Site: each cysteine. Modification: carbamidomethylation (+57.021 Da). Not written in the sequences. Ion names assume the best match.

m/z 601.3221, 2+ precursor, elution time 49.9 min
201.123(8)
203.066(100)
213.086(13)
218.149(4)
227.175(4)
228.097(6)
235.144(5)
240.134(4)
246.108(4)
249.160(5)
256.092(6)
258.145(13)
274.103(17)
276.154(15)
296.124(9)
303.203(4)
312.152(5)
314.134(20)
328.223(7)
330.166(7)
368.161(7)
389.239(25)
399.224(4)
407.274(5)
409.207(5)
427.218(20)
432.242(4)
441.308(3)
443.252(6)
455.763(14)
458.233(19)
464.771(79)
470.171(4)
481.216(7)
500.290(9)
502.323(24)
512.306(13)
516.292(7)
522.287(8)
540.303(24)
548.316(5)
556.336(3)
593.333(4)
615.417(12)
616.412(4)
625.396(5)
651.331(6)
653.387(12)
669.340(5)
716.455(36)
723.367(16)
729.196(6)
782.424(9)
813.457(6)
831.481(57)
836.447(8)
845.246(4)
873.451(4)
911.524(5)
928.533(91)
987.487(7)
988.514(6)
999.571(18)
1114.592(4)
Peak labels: b_2+ = 203.066, int PD = 213.086, int LL = 227.175, a_3+ = 246.108, b_3-H2O+ = 256.092, y_2-H2O+ = 258.145, b_3+ = 274.103, y_2+ = 276.154, int PDT-H2O = 296.124, int DTL-H2O = 312.152, int PDT = 314.134, int TLL = 328.223, int DTL = 330.166, y_3+ = 389.239, int PDTL = 427.218, int TLLL = 441.308, int DTLL = 443.252, y_8-H2O++ = 455.763, y_8++ = 464.771, y_9++ = 500.290, y_4+ = 502.323, int PDTLL = 540.303, int PDTLLL = 653.387, y_6+ = 716.455, y_7+ = 831.481, y_8+ = 928.533, y_9+ = 999.571, y_10+ = 1114.592
Proposed peptides:
- SDAPDTLLLEK, probability 0.99
Formula: C52H88N12O20
Theoretical neutral mass: 1200.6238 Da
Precursor error: +4.9 ppm
Share of listed intensity explained: 74%
Backbone bonds with an ion: 8 of 10
Protein match: Geranylgeranyl transferase type-2 subunit beta (RABGGTB, P53611)
Residues: 12-22
Taxon: Homo sapiens
Neutral mass: 1200.630 Da
Order not fixed by the main ion series: T6-L7, E10-K11

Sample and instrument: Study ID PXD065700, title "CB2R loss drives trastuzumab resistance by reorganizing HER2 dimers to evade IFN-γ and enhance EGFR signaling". Species of origin: Homo sapiens. Sample details: strain: HEK293T; material: cells; genotype: HER2 overexpression. Digestion enzyme: trypsin. Instrument and fragmentation method: Q Exactive, HCD.